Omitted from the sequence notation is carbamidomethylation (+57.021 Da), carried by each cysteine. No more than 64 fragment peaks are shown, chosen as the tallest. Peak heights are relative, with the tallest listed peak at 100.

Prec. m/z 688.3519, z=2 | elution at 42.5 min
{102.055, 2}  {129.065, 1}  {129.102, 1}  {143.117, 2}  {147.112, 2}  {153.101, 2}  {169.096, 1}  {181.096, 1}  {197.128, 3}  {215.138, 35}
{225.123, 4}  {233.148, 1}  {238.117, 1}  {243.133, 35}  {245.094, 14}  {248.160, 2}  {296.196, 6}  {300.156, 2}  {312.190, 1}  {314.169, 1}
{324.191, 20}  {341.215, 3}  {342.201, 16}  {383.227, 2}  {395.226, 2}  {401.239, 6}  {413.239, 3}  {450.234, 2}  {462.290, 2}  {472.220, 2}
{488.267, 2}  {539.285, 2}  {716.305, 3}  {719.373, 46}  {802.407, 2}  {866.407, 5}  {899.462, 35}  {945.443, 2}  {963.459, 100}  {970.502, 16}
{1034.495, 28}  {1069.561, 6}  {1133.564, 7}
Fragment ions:
147.112 y(1)+
248.160 y(2)+
462.290 y(4)+
719.373 y(6)+
866.407 y(7)+
963.459 y(8)+
1034.495 y(9)+
1133.564 y(10)+
243.133 b(2)+
342.201 b(3)+
413.239 b(4)+
129.102 y(1)-H2O+
802.407 y(7)-CH4SO+
899.462 y(8)-CH4SO+
945.443 y(8)-H2O+
970.502 y(9)-CH4SO+
1069.561 y(10)-CH4SO+
225.123 b(2)-H2O+
324.191 b(3)-H2O+
395.226 b(4)-H2O+
102.055 a(1)+
215.138 a(2)+
169.096 internal AP
245.094 internal PM[Oxidation]
472.220 internal PCTL
716.305 internal PM[Oxidation]PCTL
Candidate: EIVAPM[Oxidation]PCTLTK 0.99
Mods: oxidation on M6
Molecular formula: C59H102N14O19S2
Error: +0.4 ppm
Share of listed intensity explained: 91%
Bonds covered: 8 of 11
Neutral mass: 1374.689 Da
Residues the ladder does not order: E1-I2, P7-C8, T9-L10

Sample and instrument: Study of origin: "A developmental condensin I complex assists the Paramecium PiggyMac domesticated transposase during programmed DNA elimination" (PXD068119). The sample was sourced from Paramecium tetraurelia. Protein cleavage by trypsin. The peptides were measured on timsTOF Pro 2.